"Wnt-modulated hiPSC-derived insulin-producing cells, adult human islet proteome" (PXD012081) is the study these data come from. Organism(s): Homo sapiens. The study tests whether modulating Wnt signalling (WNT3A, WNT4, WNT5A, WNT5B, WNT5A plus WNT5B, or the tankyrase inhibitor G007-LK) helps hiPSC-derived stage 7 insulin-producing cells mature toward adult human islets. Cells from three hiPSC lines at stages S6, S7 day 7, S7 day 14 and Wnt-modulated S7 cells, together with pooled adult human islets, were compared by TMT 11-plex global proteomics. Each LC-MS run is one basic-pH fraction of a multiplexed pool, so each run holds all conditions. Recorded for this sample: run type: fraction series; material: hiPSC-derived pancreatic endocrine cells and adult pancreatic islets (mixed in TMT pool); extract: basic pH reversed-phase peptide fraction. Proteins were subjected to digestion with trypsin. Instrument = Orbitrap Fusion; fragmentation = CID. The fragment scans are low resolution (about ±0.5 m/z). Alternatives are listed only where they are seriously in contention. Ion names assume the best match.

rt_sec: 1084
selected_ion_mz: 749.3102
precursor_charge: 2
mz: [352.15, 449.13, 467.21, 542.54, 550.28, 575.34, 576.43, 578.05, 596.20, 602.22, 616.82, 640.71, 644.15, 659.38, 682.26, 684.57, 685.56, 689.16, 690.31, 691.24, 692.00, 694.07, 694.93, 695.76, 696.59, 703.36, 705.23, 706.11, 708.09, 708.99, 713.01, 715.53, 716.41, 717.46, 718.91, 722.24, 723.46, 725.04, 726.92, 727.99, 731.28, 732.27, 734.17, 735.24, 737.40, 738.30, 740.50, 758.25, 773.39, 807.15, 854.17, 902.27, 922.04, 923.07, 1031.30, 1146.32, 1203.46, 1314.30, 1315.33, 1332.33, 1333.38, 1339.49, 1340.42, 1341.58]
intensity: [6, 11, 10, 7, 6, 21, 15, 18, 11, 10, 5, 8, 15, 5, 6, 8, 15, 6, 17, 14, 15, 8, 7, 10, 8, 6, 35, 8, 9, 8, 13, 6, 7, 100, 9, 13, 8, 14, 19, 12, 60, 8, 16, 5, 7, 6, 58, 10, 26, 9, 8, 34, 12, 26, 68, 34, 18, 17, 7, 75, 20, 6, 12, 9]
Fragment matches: 352.15 -> y3, 578.05 -> y5-H2O, 644.15 -> b4, 725.04 -> y6, 740.50 -> prec-H2O^2, 854.17 -> y7, 902.27 -> b6, 1031.30 -> b7, 1146.32 -> b8, 1203.46 -> b9, 1314.30 -> b10-H2O, 1315.33 -> b10-H2O 13C, 1332.33 -> b10, 1333.38 -> b10 13C
Best hit: [TMT6plex]-GVEEEEEDGEM[Oxidation], almost certain, 99%
Modified residues: a TMT 6/10/11-plex tag on the N-terminus and oxidation on M11
Calculated mass: 1496.6027 Da
Error: +2.1 ppm
Share of listed intensity explained: 36%
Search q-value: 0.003
Taxon: Homo sapiens
Neutral mass: 1496.606 Da
Order taken from the database: G1-E4